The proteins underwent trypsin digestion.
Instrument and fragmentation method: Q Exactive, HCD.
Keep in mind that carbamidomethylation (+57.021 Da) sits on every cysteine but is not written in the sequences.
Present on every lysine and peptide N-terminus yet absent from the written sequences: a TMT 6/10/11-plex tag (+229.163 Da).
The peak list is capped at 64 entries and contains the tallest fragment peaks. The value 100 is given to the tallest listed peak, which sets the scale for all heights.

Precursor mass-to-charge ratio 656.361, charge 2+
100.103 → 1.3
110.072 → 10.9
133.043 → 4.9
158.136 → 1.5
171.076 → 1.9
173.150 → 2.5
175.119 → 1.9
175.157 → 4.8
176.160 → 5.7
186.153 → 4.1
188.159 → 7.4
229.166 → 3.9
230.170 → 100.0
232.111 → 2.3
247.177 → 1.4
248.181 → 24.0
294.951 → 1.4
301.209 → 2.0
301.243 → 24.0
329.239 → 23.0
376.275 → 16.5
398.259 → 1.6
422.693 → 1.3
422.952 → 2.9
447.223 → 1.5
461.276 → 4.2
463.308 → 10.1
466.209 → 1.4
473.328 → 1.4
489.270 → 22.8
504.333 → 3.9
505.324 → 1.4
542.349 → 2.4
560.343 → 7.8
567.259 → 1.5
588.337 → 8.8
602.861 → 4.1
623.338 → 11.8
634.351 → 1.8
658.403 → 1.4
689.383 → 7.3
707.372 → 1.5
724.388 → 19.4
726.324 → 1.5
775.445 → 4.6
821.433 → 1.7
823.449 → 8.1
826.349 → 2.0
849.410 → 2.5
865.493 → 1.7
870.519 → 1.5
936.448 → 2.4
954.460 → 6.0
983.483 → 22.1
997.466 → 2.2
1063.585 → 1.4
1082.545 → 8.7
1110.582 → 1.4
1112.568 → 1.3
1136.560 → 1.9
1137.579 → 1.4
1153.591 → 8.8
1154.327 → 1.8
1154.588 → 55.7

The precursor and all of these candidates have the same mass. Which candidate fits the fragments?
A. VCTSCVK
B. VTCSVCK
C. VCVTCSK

Which one? C, VCVTCSK. The counts of b and y ions that match are 6 for A, 4 for B and 12 for C.

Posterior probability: 0.99
Marked peaks: 376.28 y1 +K, 463.31 y2 +S, 623.34 y3 +C, 724.39 y4 +T, 823.45 y5 +V, 983.48 y6 +C, 329.24 b1 +V, 489.27 b2 +C, 588.34 b3 +V, 689.38 b4 +T, 849.41 b5 +C, 936.45 b6 +S, 301.24 a1, 461.28 a2, 560.34 a3, 133.04 immonium C(cam), 230.17 cleaved tag